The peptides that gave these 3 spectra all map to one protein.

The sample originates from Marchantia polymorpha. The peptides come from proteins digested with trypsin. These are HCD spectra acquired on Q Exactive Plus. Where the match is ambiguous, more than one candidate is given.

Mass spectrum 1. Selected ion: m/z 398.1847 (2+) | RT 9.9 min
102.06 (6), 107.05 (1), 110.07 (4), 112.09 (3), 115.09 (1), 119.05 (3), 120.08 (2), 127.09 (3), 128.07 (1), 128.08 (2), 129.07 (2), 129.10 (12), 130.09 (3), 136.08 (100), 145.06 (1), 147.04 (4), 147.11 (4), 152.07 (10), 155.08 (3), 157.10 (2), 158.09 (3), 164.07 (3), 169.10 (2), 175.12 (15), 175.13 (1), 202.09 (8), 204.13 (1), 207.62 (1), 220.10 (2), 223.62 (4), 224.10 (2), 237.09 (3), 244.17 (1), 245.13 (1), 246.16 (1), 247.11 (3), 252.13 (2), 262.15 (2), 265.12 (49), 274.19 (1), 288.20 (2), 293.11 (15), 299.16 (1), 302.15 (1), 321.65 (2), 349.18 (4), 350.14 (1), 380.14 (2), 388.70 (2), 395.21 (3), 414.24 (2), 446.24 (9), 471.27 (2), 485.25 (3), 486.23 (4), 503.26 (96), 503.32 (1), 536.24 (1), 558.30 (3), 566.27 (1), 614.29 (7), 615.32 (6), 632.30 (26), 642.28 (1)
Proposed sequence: YEGPSSR, probability 0.99
Ions assigned:
102.06 6 imm E
107.05 1 ?
110.07 4 ?
112.09 3 imm R-NH3
115.09 1 ?
119.05 3 ?
120.08 2 ?
127.09 3 GP-CO internal
128.07 1 ?
128.08 2 ?
129.07 2 ?
129.10 12 ?
130.09 3 ?
136.08 100 imm Y
145.06 1 ?
147.04 4 ?
147.11 4 ?
152.07 10 ?
155.08 3 GP internal
157.10 2 ?
158.09 3 y1-NH3
164.07 3 ?
169.10 2 ?
175.12 15 y1
175.13 1 ?
202.09 8 ?
204.13 1 ?
207.62 1 ?
220.10 2 ?
223.62 4 y4++
224.10 2 ?
237.09 3 ?
244.17 1 ?
245.13 1 y2-NH3
246.16 1 ?
247.11 3 ?
252.13 2 y5++
262.15 2 y2
265.12 49 a2
274.19 1 ?
288.20 2 ?
293.11 15 b2
299.16 1 ?
302.15 1 ?
321.65 2 ?
349.18 4 y3
350.14 1 b3
380.14 2 ?
388.70 2 ?
395.21 3 ?
414.24 2 ?
446.24 9 y4
471.27 2 ?
485.25 3 y5-H2O
486.23 4 y5-NH3
503.26 96 y5
503.32 1 ?
536.24 1 ?
558.30 3 ?
566.27 1 ?
614.29 7 y6-H2O
615.32 6 ?
632.30 26 y6
642.28 1 ?

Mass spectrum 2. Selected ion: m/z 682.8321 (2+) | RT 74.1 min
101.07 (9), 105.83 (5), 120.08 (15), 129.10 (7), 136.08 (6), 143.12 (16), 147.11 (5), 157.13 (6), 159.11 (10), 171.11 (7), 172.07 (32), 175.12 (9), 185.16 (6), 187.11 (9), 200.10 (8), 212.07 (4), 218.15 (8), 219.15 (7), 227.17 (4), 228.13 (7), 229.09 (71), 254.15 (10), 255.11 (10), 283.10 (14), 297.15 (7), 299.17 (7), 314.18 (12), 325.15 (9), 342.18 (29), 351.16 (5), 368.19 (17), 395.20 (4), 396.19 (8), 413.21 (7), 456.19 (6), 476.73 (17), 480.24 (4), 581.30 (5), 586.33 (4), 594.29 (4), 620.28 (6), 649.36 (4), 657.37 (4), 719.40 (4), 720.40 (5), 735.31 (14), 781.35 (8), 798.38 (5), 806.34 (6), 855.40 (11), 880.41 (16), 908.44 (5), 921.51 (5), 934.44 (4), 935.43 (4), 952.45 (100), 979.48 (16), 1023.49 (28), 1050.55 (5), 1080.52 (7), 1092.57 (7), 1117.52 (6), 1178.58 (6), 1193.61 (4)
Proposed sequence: NGGLAPGGFNFDAK, probability 0.99
Ions assigned:
101.07 9 ?
105.83 5 ?
120.08 15 imm F
129.10 7 y1-H2O
136.08 6 ?
143.12 16 GL-CO internal
147.11 5 y1
157.13 6 ?
159.11 10 ?
171.11 7 GL internal
172.07 32 b2
175.12 9 ?
185.16 6 ?
187.11 9 ?
200.10 8 ?
212.07 4 b3-NH3
218.15 8 y2
219.15 7 ?
227.17 4 ?
228.13 7 GGL internal
229.09 71 b3
254.15 10 ?
255.11 10 ?
283.10 14 ?
297.15 7 ?
299.17 7 GGLA internal
314.18 12 a4
325.15 9 b4-NH3
342.18 29 b4
351.16 5 ?
368.19 17 ?
395.20 4 b5-H2O
396.19 8 b5-NH3
413.21 7 b5
456.19 6 ?
476.73 17 y9++
480.24 4 y4
581.30 5 ?
586.33 4 ?
594.29 4 y5
620.28 6 PGGFNF internal
649.36 4 ?
657.37 4 ?
719.40 4 ?
720.40 5 ?
735.31 14 ?
781.35 8 y7-NH3
798.38 5 y7
806.34 6 ?
855.40 11 y8
880.41 16 ?
908.44 5 ?
921.51 5 ?
934.44 4 y9-H2O
935.43 4 y9-NH3
952.45 100 y9
979.48 16 ?
1023.49 28 y10
1050.55 5 ?
1080.52 7 ?
1092.57 7 ?
1117.52 6 ?
1178.58 6 ?
1193.61 4 ?

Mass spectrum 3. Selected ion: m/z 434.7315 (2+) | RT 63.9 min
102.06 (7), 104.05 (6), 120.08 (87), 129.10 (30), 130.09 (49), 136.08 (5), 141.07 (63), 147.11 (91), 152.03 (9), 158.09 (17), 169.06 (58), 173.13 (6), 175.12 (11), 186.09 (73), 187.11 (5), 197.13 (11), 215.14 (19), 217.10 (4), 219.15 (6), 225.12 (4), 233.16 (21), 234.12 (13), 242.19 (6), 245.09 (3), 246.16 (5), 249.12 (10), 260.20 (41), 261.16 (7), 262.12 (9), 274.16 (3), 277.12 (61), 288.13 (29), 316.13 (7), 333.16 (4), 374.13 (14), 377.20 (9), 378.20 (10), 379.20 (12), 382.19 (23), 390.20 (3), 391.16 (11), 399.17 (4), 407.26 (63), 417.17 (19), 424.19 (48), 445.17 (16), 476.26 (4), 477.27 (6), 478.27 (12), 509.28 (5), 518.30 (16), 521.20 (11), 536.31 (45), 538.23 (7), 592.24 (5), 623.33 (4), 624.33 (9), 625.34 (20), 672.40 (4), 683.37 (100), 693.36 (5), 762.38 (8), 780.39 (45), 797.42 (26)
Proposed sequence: ANFEFIK, probability 0.99
Ions assigned:
102.06 7 imm E
104.05 6 ?
120.08 87 imm F
129.10 30 y1-H2O
130.09 49 y1-NH3
136.08 5 ?
141.07 63 ?
147.11 91 y1
152.03 9 ?
158.09 17 a2
169.06 58 b2-NH3
173.13 6 ?
175.12 11 ?
186.09 73 b2
187.11 5 ?
197.13 11 ?
215.14 19 ?
217.10 4 ?
219.15 6 ?
225.12 4 ?
233.16 21 FI-CO internal
234.12 13 NF-CO internal
242.19 6 y2-H2O
245.09 3 ?
246.16 5 ?
249.12 10 FE-CO internal
260.20 41 y2
261.16 7 FI internal
262.12 9 NF internal
274.16 3 ?
277.12 61 FE internal
288.13 29 ?
316.13 7 b3-NH3
333.16 4 b3
374.13 14 ?
377.20 9 ?
378.20 10 ?
379.20 12 ?
382.19 23 ?
390.20 3 EFI internal
391.16 11 NFE internal
399.17 4 ?
407.26 63 y3
417.17 19 ?
424.19 48 FEF internal
445.17 16 b4-NH3
476.26 4 ?
477.27 6 ?
478.27 12 ?
509.28 5 ?
518.30 16 y4-H2O
521.20 11 ?
536.31 45 y4
538.23 7 NFEF internal
592.24 5 b5-NH3
623.33 4 ?
624.33 9 ?
625.34 20 ?
672.40 4 ?
683.37 100 y5
693.36 5 ?
762.38 8 ?
780.39 45 y6-NH3
797.42 26 y6

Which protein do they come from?
Xylose isomerase (AXG93_4697s1180, A0A176VQA8).

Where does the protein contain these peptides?
YEGPSSR (72-78), ANFEFIK (144-150), NGGLAPGGFNFDAK (387-400).

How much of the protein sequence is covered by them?
Coverage = 28/533 residues = 5%.